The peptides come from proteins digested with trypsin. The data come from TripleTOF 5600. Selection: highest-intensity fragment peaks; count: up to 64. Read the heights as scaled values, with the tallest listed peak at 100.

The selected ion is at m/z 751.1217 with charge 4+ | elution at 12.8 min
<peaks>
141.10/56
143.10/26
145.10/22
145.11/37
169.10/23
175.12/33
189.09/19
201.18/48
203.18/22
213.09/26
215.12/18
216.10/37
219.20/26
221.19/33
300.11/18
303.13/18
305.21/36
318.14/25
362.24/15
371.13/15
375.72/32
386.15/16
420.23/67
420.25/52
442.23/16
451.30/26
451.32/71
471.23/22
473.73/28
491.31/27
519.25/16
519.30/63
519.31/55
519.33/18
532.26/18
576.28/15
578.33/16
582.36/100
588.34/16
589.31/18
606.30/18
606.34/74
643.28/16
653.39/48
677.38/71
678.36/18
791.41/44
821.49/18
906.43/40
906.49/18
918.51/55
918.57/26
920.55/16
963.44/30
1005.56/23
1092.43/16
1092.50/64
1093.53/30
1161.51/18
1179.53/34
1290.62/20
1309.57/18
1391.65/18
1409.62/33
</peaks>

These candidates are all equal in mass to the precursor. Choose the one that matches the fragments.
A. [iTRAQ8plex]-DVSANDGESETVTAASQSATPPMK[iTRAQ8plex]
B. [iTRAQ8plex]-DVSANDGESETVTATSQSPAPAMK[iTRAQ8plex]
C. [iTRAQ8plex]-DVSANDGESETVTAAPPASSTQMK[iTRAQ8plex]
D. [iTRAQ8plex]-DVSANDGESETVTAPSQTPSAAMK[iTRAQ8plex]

The answer is [iTRAQ8plex]-DVSANDGESETVTATSQSPAPAMK[iTRAQ8plex], option B.

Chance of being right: 99%
Explained peaks: y2 (582.36) | b3 (606.34) | y1 (451.32) | b4 (677.38) | b1 (420.23) | b8 (1092.50) | b2 (519.31) | y3 (653.39) | b5 (791.41) | b6 (906.43) | cleaved tag (305.21) | b9 (1179.53) | b11 (1409.62) | y4(2+) (375.72) | a2 (491.31) | y7 (1005.56) | y5 (821.49) | internal-SQS (303.13) | b9-H2O (1161.51) | a3 (578.33)